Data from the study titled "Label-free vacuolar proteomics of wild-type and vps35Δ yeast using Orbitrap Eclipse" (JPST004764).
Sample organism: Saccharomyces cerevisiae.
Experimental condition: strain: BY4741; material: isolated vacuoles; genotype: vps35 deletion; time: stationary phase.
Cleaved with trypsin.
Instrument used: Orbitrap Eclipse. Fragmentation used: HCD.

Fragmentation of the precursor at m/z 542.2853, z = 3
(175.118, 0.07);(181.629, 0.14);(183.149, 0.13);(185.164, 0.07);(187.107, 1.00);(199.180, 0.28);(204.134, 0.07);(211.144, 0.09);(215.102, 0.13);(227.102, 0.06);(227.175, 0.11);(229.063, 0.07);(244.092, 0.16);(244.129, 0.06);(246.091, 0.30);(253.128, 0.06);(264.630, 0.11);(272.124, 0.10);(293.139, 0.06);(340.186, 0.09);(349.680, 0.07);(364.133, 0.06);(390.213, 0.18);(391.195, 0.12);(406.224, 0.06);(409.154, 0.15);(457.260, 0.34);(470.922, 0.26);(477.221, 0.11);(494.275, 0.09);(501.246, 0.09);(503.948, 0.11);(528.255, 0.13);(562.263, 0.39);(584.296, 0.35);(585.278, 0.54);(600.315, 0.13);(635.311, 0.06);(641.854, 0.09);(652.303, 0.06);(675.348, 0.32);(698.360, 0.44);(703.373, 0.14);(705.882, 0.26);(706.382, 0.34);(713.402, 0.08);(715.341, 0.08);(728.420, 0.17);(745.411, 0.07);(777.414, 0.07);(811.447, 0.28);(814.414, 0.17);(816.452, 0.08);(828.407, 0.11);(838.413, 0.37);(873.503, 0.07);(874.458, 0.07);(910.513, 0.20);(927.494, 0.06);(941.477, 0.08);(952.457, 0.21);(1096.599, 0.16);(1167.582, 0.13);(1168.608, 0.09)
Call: DVGAK[Carboxymethyl]WVILGHSER [favoured, 75%]; none of these [outside chance, 25%]
Measured neutral mass: 1623.834 Da
Fragment annotation:
(175.118, 0.07) [y1];(181.629, 0.14) [unassigned];(183.149, 0.13) [unassigned];(185.164, 0.07) [unassigned];(187.107, 1.00) [a2];(199.180, 0.28) [unassigned];(204.134, 0.07) [unassigned];(211.144, 0.09) [unassigned];(215.102, 0.13) [b2];(227.102, 0.06) [unassigned];(227.175, 0.11) [unassigned];(229.063, 0.07) [unassigned];(244.092, 0.16) [unassigned];(244.129, 0.06) [a3];(246.091, 0.30) [unassigned];(253.128, 0.06) [unassigned];(264.630, 0.11) [y4²⁺];(272.124, 0.10) [b3];(293.139, 0.06) [y5²⁺];(340.186, 0.09) [unassigned];(349.680, 0.07) [y6²⁺];(364.133, 0.06) [unassigned];(390.213, 0.18) [unassigned];(391.195, 0.12) [y3];(406.224, 0.06) [y7²⁺];(409.154, 0.15) [unassigned];(457.260, 0.34) [unassigned];(470.922, 0.26) [y12³⁺];(477.221, 0.11) [unassigned];(494.275, 0.09) [unassigned];(501.246, 0.09) [internal GAK[Carboxymethyl]W];(503.948, 0.11) [y13³⁺];(528.255, 0.13) [y4];(562.263, 0.39) [unassigned];(584.296, 0.35) [unassigned];(585.278, 0.54) [y5];(600.315, 0.13) [unassigned];(635.311, 0.06) [unassigned];(641.854, 0.09) [y10²⁺];(652.303, 0.06) [unassigned];(675.348, 0.32) [unassigned];(698.360, 0.44) [y6];(703.373, 0.14) [unassigned];(705.882, 0.26) [y12²⁺];(706.382, 0.34) [y12²⁺ iso1];(713.402, 0.08) [unassigned];(715.341, 0.08) [b6];(728.420, 0.17) [unassigned];(745.411, 0.07) [unassigned];(777.414, 0.07) [unassigned];(811.447, 0.28) [y7];(814.414, 0.17) [b7];(816.452, 0.08) [unassigned];(828.407, 0.11) [unassigned];(838.413, 0.37) [unassigned];(873.503, 0.07) [unassigned];(874.458, 0.07) [unassigned];(910.513, 0.20) [y8];(927.494, 0.06) [b8];(941.477, 0.08) [unassigned];(952.457, 0.21) [unassigned];(1096.599, 0.16) [y9];(1167.582, 0.13) [unassigned];(1168.608, 0.09) [unassigned]